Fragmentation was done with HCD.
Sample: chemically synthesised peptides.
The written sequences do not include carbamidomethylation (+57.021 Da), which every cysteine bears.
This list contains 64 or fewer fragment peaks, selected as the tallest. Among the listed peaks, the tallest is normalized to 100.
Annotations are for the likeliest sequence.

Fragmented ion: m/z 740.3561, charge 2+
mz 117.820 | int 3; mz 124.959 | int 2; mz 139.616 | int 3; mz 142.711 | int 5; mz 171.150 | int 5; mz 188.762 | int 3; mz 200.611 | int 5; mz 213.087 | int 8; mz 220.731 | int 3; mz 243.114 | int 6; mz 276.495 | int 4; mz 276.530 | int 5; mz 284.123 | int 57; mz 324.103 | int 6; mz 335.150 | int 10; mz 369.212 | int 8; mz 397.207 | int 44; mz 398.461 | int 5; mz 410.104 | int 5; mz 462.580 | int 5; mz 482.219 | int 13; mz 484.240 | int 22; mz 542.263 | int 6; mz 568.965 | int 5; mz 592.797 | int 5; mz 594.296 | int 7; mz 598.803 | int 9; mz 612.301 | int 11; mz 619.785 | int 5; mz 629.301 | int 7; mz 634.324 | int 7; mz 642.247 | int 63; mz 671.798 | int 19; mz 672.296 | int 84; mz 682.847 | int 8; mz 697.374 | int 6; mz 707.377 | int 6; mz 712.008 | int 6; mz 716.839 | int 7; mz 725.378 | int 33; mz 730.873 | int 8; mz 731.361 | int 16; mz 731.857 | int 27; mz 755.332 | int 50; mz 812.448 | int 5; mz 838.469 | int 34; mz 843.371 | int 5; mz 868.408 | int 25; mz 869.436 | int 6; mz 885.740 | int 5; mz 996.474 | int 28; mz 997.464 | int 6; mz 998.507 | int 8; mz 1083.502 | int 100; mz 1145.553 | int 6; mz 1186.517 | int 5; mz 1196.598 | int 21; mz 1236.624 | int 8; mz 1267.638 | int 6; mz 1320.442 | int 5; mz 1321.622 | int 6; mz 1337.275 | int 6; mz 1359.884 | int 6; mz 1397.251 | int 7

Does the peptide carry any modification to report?
Negative.

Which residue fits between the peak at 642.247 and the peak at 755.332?
The two peaks differ by 113.085; this matches leucine or isoleucine (L/I), residue mass 113.084.

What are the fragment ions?
| m/z | ion |
|---|---|
| 335.150 | y2 +CR |
| 482.219 | y3 +F |
| 642.247 | y4 +C |
| 755.332 | y5 +I |
| 868.408 | y6 +L |
| 996.474 | y7 +Q |
| 1083.502 | y8 +S |
| 542.263 | y8++ |
| 1196.598 | y9 +L |
| 598.803 | y9++ |
| 1267.638 | y10 +A |
| 634.324 | y10++ |
| 682.847 | y11++ +P |
| 213.087 | b2 +DP |
| 284.123 | b3 +A |
| 397.207 | b4 +L |
| 484.240 | b5 +S |
| 612.301 | b6 +Q |
| 725.378 | b7 +L |
| 838.469 | b8 +I |
| 998.507 | b9 +C |
| 1145.553 | b10 +F |
| 594.296 | b6-H2O |
| 707.377 | b7-H2O |
| 369.212 | a4 |
| 731.361 | precursor-H2O++ |
| 731.857 | precursor-NH3++ |

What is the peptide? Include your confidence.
{"DPALSQLICFCR": "high"}

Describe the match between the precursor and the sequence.
Against the calculated m/z of 740.3578, the error is -2.3 ppm.